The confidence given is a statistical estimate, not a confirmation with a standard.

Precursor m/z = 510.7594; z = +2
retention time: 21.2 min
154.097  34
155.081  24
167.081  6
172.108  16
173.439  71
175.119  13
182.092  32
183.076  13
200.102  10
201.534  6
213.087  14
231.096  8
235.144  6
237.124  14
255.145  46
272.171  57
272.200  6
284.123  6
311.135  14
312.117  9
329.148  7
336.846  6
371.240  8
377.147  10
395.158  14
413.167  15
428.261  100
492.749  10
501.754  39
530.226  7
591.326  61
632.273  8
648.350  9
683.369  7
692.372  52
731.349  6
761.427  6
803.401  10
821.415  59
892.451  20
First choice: QAETYGVPR, very strong, 99%
Chemical formula: C44H69N13O15; Theoretical neutral mass: 1019.5036 Da; Intensity explained: 71%; Cleavages seen: 8 of 8; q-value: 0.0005; From protein: Elongation factor G (fusA, Q18CF4); Location: 122-130; Species: Clostridioides difficile; Residues the ladder does not order: none
Fragment annotation:
154.097  34 ?
155.081  24 ?
167.081  6 ?
172.108  16 a2
173.439  71 ?
175.119  13 y1
182.092  32 b2-H2O
183.076  13 b2-NH3
200.102  10 b2
201.534  6 ?
213.087  14 ET-H2O internal
231.096  8 ET internal
235.144  6 ?
237.124  14 ?
255.145  46 y2-NH3
272.171  57 y2
272.200  6 ?
284.123  6 ?
311.135  14 b3-H2O
312.117  9 b3-NH3
329.148  7 b3
336.846  6 ?
371.240  8 y3
377.147  10 ?
395.158  14 ?
413.167  15 b4-NH3
428.261  100 y4
492.749  10 ?
501.754  39 parent-H2O^2+
530.226  7 ?
591.326  61 y5
632.273  8 b6-H2O
648.350  9 ?
683.369  7 ?
692.372  52 y6
731.349  6 ?
761.427  6 ?
803.401  10 y7-H2O
821.415  59 y7
892.451  20 y8

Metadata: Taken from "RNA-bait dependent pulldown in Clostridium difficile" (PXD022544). Organism: Clostridioides difficile 630. Conditions of this sample: strain: 630; material: cell lysate; extract: RNA-bait pull-down eluate (streptavidin beads). Digestion protease: trypsin. Data were collected with HCD fragmentation on Orbitrap Fusion.